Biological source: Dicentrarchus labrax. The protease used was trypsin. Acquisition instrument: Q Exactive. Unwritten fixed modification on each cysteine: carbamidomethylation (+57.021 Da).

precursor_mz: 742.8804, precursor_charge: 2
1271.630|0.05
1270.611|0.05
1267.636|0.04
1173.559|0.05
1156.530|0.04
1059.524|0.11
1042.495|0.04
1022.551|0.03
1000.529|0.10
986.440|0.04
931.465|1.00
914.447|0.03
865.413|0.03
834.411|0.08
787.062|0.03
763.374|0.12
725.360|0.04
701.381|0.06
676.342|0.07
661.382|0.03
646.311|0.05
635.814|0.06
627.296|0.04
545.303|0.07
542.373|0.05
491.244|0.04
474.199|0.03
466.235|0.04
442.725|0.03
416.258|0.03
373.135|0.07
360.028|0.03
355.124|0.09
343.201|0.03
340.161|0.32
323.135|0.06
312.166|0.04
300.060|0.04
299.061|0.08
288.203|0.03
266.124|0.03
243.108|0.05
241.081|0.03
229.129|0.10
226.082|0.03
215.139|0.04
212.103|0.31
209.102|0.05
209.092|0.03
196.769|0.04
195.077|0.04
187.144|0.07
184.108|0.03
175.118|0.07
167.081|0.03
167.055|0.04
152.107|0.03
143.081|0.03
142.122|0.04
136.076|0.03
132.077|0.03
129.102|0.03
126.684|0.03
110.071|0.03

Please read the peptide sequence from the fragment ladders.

A neutral mass of 1483.746 Da follows from the precursor at m/z 742.8804 with charge 2+.

y series read C-terminus first; origin at water plus a proton (19.018):
y1 175.118: +156.100 = R
y2 288.203: +113.085 = L/I
y3 416.258: +128.055 = Q
y4 545.303: +129.045 = E
y5 676.342: +131.039 = M
y6 763.374: +87.032 = S
y7 834.411: +71.037 = A
y8 931.465: +97.054 = P
y9 1059.524: +128.059 = Q
y10 1173.559: +114.035 = N
y11 1270.611: +97.052 = P
Last y ion to whole peptide (MH+): 214.14 = a gap that may be L/I + T (this step gives no order)

So far the sequence reads [214.14 Da]PNQPASMEQLR, with masses in place of the unread parts. I and L are not distinguished.

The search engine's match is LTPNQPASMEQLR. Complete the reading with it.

214.14: LT, 214.132 by calculation
The whole peptide comes to 1483.745 Da, against 1483.746 measured.

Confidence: very strong, 99%
What each peak is:
175.118: y1
288.203: y2
416.258: y3
545.303: y4
676.342: y5
763.374: y6
834.411: y7
931.465: y8
466.235: y8 2+
1059.524: y9
1173.559: y10
1270.611: y11
635.814: y11 2+
215.139: b2
1042.495: y9-NH3
1156.530: y10-NH3
627.296: y11-NH3 2+
187.144: a2
184.108: int PN-CO
212.103: int PN
243.108: int NQ
340.161: int PNQ